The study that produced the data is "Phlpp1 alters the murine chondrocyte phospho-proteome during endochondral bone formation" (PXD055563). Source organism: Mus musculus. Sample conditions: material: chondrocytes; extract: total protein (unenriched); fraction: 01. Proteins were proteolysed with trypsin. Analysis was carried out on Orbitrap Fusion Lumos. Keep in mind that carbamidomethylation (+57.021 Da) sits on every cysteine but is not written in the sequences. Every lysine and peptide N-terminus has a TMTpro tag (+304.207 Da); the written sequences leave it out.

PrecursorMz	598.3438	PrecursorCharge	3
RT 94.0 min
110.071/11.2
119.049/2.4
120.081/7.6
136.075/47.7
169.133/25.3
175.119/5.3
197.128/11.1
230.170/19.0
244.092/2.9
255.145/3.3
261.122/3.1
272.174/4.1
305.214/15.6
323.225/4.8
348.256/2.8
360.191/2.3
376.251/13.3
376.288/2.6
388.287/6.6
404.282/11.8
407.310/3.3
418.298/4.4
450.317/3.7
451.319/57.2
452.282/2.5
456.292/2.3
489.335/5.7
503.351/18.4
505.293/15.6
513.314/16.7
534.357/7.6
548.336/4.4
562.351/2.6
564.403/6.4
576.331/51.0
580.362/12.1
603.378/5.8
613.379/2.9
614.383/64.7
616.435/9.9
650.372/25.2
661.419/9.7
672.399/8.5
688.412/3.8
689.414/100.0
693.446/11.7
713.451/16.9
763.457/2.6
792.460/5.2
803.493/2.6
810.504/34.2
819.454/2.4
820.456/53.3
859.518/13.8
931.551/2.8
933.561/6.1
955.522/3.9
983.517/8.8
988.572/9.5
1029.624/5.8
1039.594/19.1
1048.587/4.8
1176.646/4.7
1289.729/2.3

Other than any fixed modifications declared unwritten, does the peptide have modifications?
Nope.

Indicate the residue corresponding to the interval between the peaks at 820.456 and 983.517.
Peak-to-peak difference 163.061; matches tyrosine (Y), residue mass 163.063.

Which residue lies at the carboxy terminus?
It is lysine (K).

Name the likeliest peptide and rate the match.
AEALMYPVYK
Confidence in the match: almost certain
Also possible: none in contention

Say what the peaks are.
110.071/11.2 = n/a
119.049/2.4 = n/a
120.081/7.6 = n/a
136.075/47.7 = immonium Y
169.133/25.3 = int. PV-CO
175.119/5.3 = n/a
197.128/11.1 = int. PV
230.170/19.0 = n/a
244.092/2.9 = n/a
255.145/3.3 = n/a
261.122/3.1 = int. YP
272.174/4.1 = n/a
305.214/15.6 = intact tag
323.225/4.8 = n/a
348.256/2.8 = a1+
360.191/2.3 = int. YPV
376.251/13.3 = b1+
376.288/2.6 = n/a
388.287/6.6 = n/a
404.282/11.8 = n/a
407.310/3.3 = n/a
418.298/4.4 = n/a
450.317/3.7 = n/a
451.319/57.2 = y1+
452.282/2.5 = n/a
456.292/2.3 = n/a
489.335/5.7 = n/a
503.351/18.4 = n/a
505.293/15.6 = b2+
513.314/16.7 = n/a
534.357/7.6 = n/a
548.336/4.4 = a3+
562.351/2.6 = n/a
564.403/6.4 = n/a
576.331/51.0 = b3+
580.362/12.1 = n/a
603.378/5.8 = n/a
613.379/2.9 = n/a
614.383/64.7 = y2+
616.435/9.9 = n/a
650.372/25.2 = n/a
661.419/9.7 = a4+
672.399/8.5 = n/a
688.412/3.8 = n/a
689.414/100.0 = b4+
693.446/11.7 = n/a
713.451/16.9 = y3+
763.457/2.6 = n/a
792.460/5.2 = a5+
803.493/2.6 = n/a
810.504/34.2 = y4+
819.454/2.4 = n/a
820.456/53.3 = b5+
859.518/13.8 = n/a
931.551/2.8 = n/a
933.561/6.1 = n/a
955.522/3.9 = a6+
983.517/8.8 = b6+
988.572/9.5 = n/a
1029.624/5.8 = n/a
1039.594/19.1 = n/a
1048.587/4.8 = n/a
1176.646/4.7 = n/a
1289.729/2.3 = n/a

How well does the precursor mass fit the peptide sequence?
Theory gives m/z 598.3436; the error is then +0.3 ppm.

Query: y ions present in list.
y1, y2, y3 and y4.

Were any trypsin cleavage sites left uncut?
No, none.

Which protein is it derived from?
Stromelysin-1 (Mmp3, P28862), residues 232 to 241.